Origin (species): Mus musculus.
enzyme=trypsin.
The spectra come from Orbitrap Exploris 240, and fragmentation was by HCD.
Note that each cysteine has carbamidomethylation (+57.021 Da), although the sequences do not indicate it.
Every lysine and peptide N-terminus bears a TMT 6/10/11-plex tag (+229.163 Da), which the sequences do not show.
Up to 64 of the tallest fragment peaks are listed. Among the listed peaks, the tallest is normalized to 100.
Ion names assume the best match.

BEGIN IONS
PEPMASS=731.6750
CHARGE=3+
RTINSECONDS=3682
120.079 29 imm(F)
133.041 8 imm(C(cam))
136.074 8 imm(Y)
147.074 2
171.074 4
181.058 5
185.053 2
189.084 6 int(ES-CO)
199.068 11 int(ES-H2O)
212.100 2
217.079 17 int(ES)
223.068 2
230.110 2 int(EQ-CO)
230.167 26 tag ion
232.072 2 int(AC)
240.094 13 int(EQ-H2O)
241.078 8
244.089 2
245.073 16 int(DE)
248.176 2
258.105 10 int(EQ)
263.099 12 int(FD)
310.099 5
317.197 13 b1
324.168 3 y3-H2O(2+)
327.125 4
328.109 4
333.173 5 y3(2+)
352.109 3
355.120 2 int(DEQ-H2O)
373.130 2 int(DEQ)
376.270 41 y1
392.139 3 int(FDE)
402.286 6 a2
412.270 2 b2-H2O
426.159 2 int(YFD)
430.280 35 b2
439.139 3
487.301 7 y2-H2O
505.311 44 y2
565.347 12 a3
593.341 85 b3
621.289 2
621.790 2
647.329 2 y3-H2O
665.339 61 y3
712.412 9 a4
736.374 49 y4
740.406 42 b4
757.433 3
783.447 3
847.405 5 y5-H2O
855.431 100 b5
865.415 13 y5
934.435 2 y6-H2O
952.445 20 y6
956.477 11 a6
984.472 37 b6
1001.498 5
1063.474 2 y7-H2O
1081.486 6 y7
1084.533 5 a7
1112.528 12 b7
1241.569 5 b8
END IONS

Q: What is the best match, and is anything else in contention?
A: SLYFDEQESEACEK (confidence 99%)

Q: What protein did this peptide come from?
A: Ubiquitin carboxyl-terminal hydrolase 4 (Usp4, P35123), residues 747 to 760.

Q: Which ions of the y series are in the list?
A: y1, y2, y3, y4, y5, y6 and y7.

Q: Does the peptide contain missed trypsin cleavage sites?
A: Missed cleavages: none.